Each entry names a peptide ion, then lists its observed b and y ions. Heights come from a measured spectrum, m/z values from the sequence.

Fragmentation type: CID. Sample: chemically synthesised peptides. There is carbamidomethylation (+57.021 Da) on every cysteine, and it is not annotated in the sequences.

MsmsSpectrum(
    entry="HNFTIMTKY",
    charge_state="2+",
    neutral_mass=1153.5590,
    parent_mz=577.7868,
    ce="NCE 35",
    mz=np.array([182.081, 252.109, 310.176, 378.702, 399.178, 411.224, 423.202, 487.250, 500.225, 542.264, 613.309, 655.348, 744.350, 756.396, 845.397, 903.464, 973.492, 1017.507]),
    y=np.array([8, 33, 25, 2, 9, 22, 5, 15, 7, 21, 31, 7, 89, 17, 100, 52, 23, 44]),
    ion=["y_1", "b_2", "y_2", "y_6(2+)", "b_3", "y_3", "b_7(2+)", "b_8(2+)", "b_4", "y_4", "b_5", "y_5", "b_6", "y_6", "b_7", "y_7", "b_8", "y_8"]
)

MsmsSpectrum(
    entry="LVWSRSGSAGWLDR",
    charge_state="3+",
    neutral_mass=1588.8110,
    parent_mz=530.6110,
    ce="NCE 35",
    mz=np.array([213.160, 403.230, 437.233, 472.751, 486.271, 501.262, 552.781, 589.309, 594.301, 596.297, 646.331, 650.844, 689.337, 717.368, 738.871]),
    y=np.array([8, 4, 2, 6, 3, 3, 2, 3, 3, 5, 7, 3, 100, 1, 2]),
    ion=["b_2", "y_3", "b_8(2+)", "b_9(2+)", "b_4", "b_10(2+)", "y_10(2+)", "y_4", "b_11(2+)", "y_11(2+)", "y_5", "b_12(2+)", "y_12(2+)", "y_6", "y_13(2+)"]
)

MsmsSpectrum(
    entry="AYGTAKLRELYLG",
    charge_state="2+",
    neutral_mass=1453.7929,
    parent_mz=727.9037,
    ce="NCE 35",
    mz=np.array([235.108, 292.129, 352.187, 353.200, 375.711, 393.177, 431.251, 464.214, 465.271, 495.772, 531.819, 552.314, 582.343, 592.309, 594.313, 610.854, 633.846, 690.388, 692.385, 705.393, 750.414, 861.494, 863.499, 990.537, 991.594, 1062.631, 1103.621, 1163.678, 1220.700, 1266.684]),
    y=np.array([6, 3, 5, 2, 1, 4, 3, 6, 16, 12, 3, 18, 8, 7, 7, 24, 50, 100, 15, 32, 16, 9, 29, 15, 28, 13, 25, 2, 9, 7]),
    ion=["b_2", "b_3", "y_3", "b_7(2+)", "y_6(2+)", "b_4", "b_8(2+)", "b_5", "y_4", "b_9(2+)", "y_9(2+)", "b_10(2+)", "y_10(2+)", "b_6", "y_5", "y_11(2+)", "b_11(2+)", "b_12(2+)", "y_12(2+)", "b_7", "y_6", "b_8", "y_7", "b_9", "y_8", "y_9", "b_10", "y_10", "y_11", "b_11"]
)

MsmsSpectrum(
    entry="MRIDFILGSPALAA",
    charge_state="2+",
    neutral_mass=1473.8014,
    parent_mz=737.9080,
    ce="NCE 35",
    mz=np.array([274.176, 288.149, 401.233, 442.266, 516.260, 517.279, 529.298, 565.805, 586.320, 601.324, 657.866, 663.328, 672.388, 693.384, 699.404, 776.412, 812.488, 889.496, 946.518, 959.556, 1033.550, 1074.583, 1187.667, 1201.640, 1314.724]),
    y=np.array([2, 2, 2, 37, 5, 5, 8, 1, 16, 35, 67, 10, 6, 100, 22, 32, 5, 51, 14, 3, 68, 1, 2, 18, 8]),
    ion=["y_3", "b_2", "b_3", "y_5", "b_4", "b_9(2+)", "y_6", "b_10(2+)", "y_7", "b_11(2+)", "b_12(2+)", "b_5", "y_13(2+)", "b_13(2+)", "y_8", "b_6", "y_9", "b_7", "b_8", "y_10", "b_9", "y_11", "y_12", "b_11", "b_12"]
)

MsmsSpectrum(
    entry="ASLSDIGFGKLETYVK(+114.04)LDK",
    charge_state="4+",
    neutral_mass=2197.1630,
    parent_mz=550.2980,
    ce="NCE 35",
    mz=np.array([262.140, 359.193, 375.224, 440.250, 474.219, 518.956, 537.963, 575.658, 608.656, 614.000, 617.362, 643.011, 646.351, 660.346, 675.885, 680.705, 684.693, 704.396, 709.716, 716.430, 741.877, 777.930, 806.441, 862.983, 964.012]),
    y=np.array([2, 3, 3, 1, 1, 1, 2, 3, 1, 7, 6, 48, 1, 2, 4, 100, 2, 9, 20, 4, 2, 3, 4, 2, 1]),
    ion=["y_2", "b_4", "y_3", "y_6(2+)", "b_5", "y_12(3+)", "y_13(3+)", "y_14(3+)", "b_16(3+)", "y_15(3+)", "y_4", "y_16(3+)", "b_17(3+)", "b_13(2+)", "y_10(2+)", "y_17(3+)", "b_18(3+)", "y_11(2+)", "y_18(3+)", "y_5", "b_14(2+)", "y_12(2+)", "y_13(2+)", "y_14(2+)", "y_16(2+)"]
)

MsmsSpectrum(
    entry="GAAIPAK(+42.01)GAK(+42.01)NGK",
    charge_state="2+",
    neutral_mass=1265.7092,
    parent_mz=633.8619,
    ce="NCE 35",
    mz=np.array([200.103, 313.187, 318.177, 477.772, 481.277, 488.283, 534.314, 559.320, 569.833, 616.341, 651.382, 708.404, 779.441, 786.447, 857.484, 949.547, 954.537, 1063.589, 1067.621, 1120.611]),
    y=np.array([7, 17, 3, 70, 1, 3, 14, 3, 4, 15, 6, 1, 2, 3, 2, 4, 100, 2, 1, 1]),
    ion=["b_3", "b_4", "y_3", "y_9(2+)", "b_6", "y_4", "y_10(2+)", "y_5", "y_11(2+)", "y_6", "b_7", "b_8", "b_9", "y_7", "y_8", "b_10", "y_9", "b_11", "y_10", "b_12"]
)

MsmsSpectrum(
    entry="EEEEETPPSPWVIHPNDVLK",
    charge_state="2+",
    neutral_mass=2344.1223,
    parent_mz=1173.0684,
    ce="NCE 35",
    mz=np.array([359.265, 388.135, 474.292, 517.178, 588.335, 646.220, 659.369, 685.388, 702.885, 747.268, 751.412, 799.938, 822.447, 850.462, 914.983, 935.531, 936.426, 979.505, 1028.406, 1034.599, 1044.026, 1100.016, 1108.547, 1125.458, 1220.679, 1311.538, 1317.731, 1404.763, 1410.606, 1501.816, 1523.690, 1598.869, 1660.749, 1699.917, 1828.959, 1986.872]),
    y=np.array([3, 2, 2, 1, 3, 2, 1, 34, 2, 7, 2, 100, 28, 15, 10, 15, 5, 10, 7, 15, 8, 10, 5, 1, 2, 3, 35, 8, 3, 14, 8, 92, 22, 7, 1, 5]),
    ion=["y_3", "b_3", "y_4", "b_4", "y_5", "b_5", "y_11(2+)", "y_6", "y_12(2+)", "b_6", "y_13(2+)", "y_14(2+)", "y_7", "y_15(2+)", "y_16(2+)", "y_8", "b_16(2+)", "y_17(2+)", "b_9", "y_9", "y_18(2+)", "b_19(2+)", "y_19(2+)", "b_10", "y_10", "b_11", "y_11", "y_12", "b_12", "y_13", "b_13", "y_14", "b_14", "y_15", "y_16", "b_17"]
)

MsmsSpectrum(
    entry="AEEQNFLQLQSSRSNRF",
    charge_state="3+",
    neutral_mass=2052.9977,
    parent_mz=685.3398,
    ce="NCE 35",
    mz=np.array([201.087, 330.130, 383.701, 427.217, 458.188, 491.247, 523.262, 547.789, 572.231, 611.818, 668.360, 679.363, 719.299, 741.894, 798.916, 809.895, 832.384, 862.945, 927.466, 944.967, 960.442, 991.988, 1073.526, 1201.585]),
    y=np.array([3, 4, 2, 10, 2, 10, 2, 13, 4, 33, 63, 5, 4, 31, 52, 1, 3, 44, 100, 6, 2, 1, 1, 1]),
    ion=["b_2", "b_3", "y_6(2+)", "y_7(2+)", "b_4", "y_8(2+)", "y_4", "y_9(2+)", "b_5", "y_10(2+)", "y_11(2+)", "y_5", "b_6", "y_12(2+)", "y_13(2+)", "b_14(2+)", "b_7", "y_14(2+)", "y_15(2+)", "b_16(2+)", "b_8", "y_16(2+)", "b_9", "b_10"]
)

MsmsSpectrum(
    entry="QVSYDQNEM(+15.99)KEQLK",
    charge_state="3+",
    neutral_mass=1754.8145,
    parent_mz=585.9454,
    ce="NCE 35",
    mz=np.array([396.718, 461.239, 518.261, 582.290, 639.803, 721.315, 764.851]),
    y=np.array([5, 12, 10, 7, 100, 29, 98]),
    ion=["y_6(2+)", "y_7(2+)", "y_8(2+)", "y_9(2+)", "y_10(2+)", "b_6", "y_12(2+)"]
)

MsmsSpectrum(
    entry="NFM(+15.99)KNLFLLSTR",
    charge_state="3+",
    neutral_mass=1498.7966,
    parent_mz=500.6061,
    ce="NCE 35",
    mz=np.array([175.119, 276.167, 295.187, 326.150, 363.199, 368.721, 425.263, 456.226, 476.283, 482.285, 512.768, 546.332, 569.310, 589.367, 612.826, 619.850, 651.292, 693.384, 736.435, 764.376, 911.444]),
    y=np.array([2, 3, 3, 2, 14, 6, 6, 19, 22, 100, 17, 2, 17, 13, 5, 6, 2, 17, 3, 3, 5]),
    ion=["y_1", "y_2", "y_5(2+)", "b_5(2+)", "y_3", "y_6(2+)", "y_7(2+)", "b_7(2+)", "y_4", "y_8(2+)", "b_8(2+)", "y_9(2+)", "b_9(2+)", "y_5", "b_10(2+)", "y_10(2+)", "b_5", "y_11(2+)", "y_6", "b_6", "b_7"]
)

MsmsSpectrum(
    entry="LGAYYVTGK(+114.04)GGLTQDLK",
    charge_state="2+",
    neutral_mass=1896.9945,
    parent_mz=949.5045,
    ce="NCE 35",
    mz=np.array([375.224, 405.213, 503.282, 537.301, 565.812, 568.277, 604.330, 616.336, 647.843, 665.870, 667.345, 698.367, 717.414, 747.402, 762.396, 768.393, 774.436, 819.910, 825.414, 828.933, 831.457, 864.452, 876.452, 892.963, 1067.552, 1073.595, 1124.573, 1130.616, 1181.595, 1231.664, 1294.679, 1330.733, 1395.727, 1493.796, 1523.785, 1638.812, 1751.896]),
    y=np.array([7, 4, 7, 1, 2, 12, 24, 6, 1, 4, 20, 14, 8, 11, 1, 7, 23, 3, 5, 19, 97, 11, 4, 41, 42, 20, 10, 73, 5, 100, 14, 43, 21, 14, 7, 21, 4]),
    ion=["y_3", "b_4", "y_4", "y_9(2+)", "y_10(2+)", "b_5", "y_5", "y_11(2+)", "b_12(2+)", "y_12(2+)", "b_6", "b_13(2+)", "y_6", "y_13(2+)", "b_14(2+)", "b_7", "y_7", "b_15(2+)", "b_8", "y_14(2+)", "y_8", "y_15(2+)", "b_16(2+)", "y_16(2+)", "b_9", "y_9", "b_10", "y_10", "b_11", "y_11", "b_12", "y_12", "b_13", "y_13", "b_14", "b_15", "b_16"]
)